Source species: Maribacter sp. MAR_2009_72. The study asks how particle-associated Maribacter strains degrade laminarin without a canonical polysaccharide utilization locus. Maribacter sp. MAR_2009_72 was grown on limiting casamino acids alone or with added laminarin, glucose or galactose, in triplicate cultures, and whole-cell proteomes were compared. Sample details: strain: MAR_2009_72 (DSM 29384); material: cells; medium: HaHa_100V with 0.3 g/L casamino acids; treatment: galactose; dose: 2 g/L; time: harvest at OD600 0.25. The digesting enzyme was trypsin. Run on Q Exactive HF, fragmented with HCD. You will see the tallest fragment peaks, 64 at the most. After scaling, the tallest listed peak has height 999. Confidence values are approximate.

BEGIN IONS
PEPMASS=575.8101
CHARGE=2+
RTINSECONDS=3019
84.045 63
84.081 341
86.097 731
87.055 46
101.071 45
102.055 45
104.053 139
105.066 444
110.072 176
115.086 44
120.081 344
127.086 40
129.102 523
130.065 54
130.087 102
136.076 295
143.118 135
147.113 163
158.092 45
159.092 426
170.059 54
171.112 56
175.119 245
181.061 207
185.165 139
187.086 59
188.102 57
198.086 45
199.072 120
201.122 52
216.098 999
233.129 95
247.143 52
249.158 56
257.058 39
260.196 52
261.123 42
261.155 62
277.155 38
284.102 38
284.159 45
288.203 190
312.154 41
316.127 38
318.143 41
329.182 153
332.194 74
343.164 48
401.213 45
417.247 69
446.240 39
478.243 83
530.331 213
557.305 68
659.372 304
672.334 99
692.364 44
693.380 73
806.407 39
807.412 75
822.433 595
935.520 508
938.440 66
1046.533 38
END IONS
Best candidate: SQLYEIELR, 99%
Formula: C51H83N13O17; Calculated monoisotopic mass: 1149.6030 Da; Precursor error: +2.3 ppm; Share of listed intensity explained: 50%; Cleavages seen: 7 of 8; Observed mass: 1149.606 Da
Peak labels:
- E-18 immonium, 84.045
- L/I immonium, 86.097
- Q immonium, 101.071
- E immonium, 102.055
- Y immonium, 136.076
- y1-17, 158.092
- y1, 175.119
- a2, 188.102
- b2-18, 198.086
- b2-17, 199.072
- b2, 216.098
- int LY-28, 249.158
- int LY, 277.155
- y2, 288.203
- b3-17, 312.154
- b3, 329.182
- y3, 417.247
- y4, 530.331
- y5, 659.372
- y6, 822.433
- y7, 935.520